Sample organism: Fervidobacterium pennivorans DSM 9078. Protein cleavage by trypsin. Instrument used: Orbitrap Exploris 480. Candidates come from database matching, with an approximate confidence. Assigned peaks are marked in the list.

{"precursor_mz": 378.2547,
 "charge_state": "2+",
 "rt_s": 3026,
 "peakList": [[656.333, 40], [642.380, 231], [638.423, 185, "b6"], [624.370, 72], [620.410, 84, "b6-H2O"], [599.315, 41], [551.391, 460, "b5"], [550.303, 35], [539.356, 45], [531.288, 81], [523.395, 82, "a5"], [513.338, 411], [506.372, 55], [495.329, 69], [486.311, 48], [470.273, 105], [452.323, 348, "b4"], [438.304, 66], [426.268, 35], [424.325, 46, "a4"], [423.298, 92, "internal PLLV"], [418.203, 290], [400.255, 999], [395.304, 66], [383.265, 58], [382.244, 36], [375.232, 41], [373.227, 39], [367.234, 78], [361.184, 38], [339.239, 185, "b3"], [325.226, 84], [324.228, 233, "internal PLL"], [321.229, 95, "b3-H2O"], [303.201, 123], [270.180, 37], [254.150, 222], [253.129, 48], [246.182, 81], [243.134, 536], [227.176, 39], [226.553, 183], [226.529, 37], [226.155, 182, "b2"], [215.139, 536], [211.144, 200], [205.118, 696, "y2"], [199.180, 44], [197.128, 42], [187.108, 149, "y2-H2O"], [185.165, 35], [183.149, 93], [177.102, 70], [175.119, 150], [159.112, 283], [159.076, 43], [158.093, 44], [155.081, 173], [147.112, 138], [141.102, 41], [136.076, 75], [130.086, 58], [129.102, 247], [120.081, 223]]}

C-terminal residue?
Valine (V).

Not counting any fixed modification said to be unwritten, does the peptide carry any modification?
No, none to report.

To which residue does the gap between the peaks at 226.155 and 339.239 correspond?
A gap of 113.084 fits leucine or isoleucine (L/I), residue mass 113.084.

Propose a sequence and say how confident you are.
{"KPLLVSV": 0.95}

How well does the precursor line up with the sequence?
Theory gives m/z 378.2549; the error is then -0.6 ppm.

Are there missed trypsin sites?
No site was missed.

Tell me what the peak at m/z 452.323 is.
What appears at m/z 452.323 is b4, namely the first 4 residues (KPLL), charge 1+.

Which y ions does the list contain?
y2.